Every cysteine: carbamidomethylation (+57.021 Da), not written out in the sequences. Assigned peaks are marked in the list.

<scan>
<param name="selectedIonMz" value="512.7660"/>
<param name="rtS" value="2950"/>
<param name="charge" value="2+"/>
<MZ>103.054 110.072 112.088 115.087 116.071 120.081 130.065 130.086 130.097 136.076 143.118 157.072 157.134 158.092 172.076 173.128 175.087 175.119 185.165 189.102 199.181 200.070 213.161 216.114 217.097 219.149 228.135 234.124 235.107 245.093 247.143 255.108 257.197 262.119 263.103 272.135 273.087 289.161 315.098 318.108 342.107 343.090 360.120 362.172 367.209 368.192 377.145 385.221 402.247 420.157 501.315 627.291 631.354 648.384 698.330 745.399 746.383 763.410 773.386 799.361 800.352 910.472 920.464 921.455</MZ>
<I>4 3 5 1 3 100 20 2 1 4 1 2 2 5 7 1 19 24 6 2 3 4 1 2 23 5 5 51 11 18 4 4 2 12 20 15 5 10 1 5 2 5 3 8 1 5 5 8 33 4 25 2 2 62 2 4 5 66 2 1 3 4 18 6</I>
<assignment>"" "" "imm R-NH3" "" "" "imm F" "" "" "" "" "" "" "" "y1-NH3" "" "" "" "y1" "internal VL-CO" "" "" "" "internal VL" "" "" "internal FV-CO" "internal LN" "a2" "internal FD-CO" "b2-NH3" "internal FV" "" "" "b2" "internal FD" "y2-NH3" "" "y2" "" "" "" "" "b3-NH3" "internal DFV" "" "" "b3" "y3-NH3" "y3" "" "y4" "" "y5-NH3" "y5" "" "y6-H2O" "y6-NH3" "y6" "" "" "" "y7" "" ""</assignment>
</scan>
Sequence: NFDFVLNR
P(correct): 99%
Modifications: none
Chemical formula: C47H69N13O13
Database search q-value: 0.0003
Neutral mass: 1023.517 Da

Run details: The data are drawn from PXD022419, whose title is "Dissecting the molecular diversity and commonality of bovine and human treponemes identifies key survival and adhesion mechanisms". Experimental condition: organism: Treponema pedis; material: cell pellet. Peptides were generated by digestion with trypsin. The instrument in this experiment was Q Exactive.